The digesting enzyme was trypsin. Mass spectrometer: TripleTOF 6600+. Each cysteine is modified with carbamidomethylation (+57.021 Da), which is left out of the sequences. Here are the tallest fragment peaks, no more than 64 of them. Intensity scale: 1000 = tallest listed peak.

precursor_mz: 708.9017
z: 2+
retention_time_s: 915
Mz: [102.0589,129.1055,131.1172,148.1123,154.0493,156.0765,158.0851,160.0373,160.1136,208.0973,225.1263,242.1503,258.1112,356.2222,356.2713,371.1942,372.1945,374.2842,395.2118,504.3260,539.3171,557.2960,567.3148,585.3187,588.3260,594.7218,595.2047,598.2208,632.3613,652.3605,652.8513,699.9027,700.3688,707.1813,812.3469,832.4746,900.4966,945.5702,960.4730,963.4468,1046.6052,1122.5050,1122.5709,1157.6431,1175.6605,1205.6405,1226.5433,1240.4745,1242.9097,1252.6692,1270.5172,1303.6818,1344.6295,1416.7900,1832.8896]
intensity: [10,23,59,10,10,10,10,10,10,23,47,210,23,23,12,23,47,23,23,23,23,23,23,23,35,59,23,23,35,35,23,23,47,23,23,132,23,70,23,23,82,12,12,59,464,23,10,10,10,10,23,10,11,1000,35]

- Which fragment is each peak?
  632.3613 y5, 832.4746 y7 +SI, 945.5702 y8 +L, 1046.6052 y9 +T, 1175.6605 y10 +E, 588.3260 y10++, 652.3605 y11++ +Q, 242.1503 b2 +LQ, 371.1942 b3 +E, 585.3187 b5 +TL, 1157.6431 y10-H2O, 225.1263 b2-NH3, 567.3148 b5-H2O, 1252.6692 b11-H2O, 699.9027 precursor-H2O++, 1416.7900 precursor

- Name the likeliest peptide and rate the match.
  LQETLSIEEVKK (99%)

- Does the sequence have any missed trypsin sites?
  Cleavage was missed after K11, for a total of 1.

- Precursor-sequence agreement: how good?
  The error is +1.2 ppm, given a calculated m/z of 708.9009.

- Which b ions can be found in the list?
  b2, b3 and b5.